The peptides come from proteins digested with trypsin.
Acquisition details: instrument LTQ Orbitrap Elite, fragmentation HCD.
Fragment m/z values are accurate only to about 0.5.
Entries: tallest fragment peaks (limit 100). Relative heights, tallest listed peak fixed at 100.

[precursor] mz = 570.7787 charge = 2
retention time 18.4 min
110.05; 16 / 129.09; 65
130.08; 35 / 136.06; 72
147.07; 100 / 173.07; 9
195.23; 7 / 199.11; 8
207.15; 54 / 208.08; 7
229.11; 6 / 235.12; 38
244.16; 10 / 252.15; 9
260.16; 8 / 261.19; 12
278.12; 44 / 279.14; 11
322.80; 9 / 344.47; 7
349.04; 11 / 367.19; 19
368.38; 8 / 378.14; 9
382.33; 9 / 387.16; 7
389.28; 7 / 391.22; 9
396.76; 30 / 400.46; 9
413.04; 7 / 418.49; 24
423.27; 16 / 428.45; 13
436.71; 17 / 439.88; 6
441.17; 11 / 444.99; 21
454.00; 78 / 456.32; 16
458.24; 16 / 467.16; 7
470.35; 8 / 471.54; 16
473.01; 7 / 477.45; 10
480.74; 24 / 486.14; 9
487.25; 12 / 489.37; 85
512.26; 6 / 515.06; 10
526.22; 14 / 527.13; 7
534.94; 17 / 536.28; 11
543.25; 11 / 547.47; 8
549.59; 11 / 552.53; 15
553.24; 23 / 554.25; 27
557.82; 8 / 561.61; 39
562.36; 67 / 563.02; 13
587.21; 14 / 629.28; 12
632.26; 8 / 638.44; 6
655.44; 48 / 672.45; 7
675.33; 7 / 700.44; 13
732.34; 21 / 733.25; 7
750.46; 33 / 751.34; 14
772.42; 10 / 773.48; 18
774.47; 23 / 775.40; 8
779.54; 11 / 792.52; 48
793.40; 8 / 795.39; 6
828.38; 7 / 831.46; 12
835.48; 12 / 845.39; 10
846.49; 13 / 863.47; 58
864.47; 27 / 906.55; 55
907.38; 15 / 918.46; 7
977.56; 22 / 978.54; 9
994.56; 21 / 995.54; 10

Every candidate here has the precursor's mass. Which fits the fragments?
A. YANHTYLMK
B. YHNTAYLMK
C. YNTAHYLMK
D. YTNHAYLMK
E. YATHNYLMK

Which one? A, YANHTYLMK. Matched b and y ions per candidate: 18 for A, 10 for B, 10 for C, 10 for D and 14 for E.

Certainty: 0.99
Ions assigned: y1 = 147.07, y8^2 = 489.37, y7^2 = 454.00, y1-H2O = 129.09, b7 = 863.47, y7 = 906.55, a2 = 207.15, y6 = 792.52, y5 = 655.44, y2 or y4^2 = 278.12, precursor-H2O^2 = 561.61, b2 = 235.12, b6 = 750.46, y6^2 = 396.76, y4 = 554.25, b7 13C = 864.47, y6-H2O = 774.47, y8 = 977.56, b8 = 994.56, b6-H2O = 732.34, imm H = 110.05, y7 13C = 907.38, b6 13C = 751.34, b7-NH3 = 846.49, y2-NH3 = 261.19, b8 13C = 995.54, b7-H2O = 845.39, y8 13C = 978.54, y3 = 391.22, y6 13C = 793.40, b6-H2O 13C = 733.25, y5-NH3 = 638.44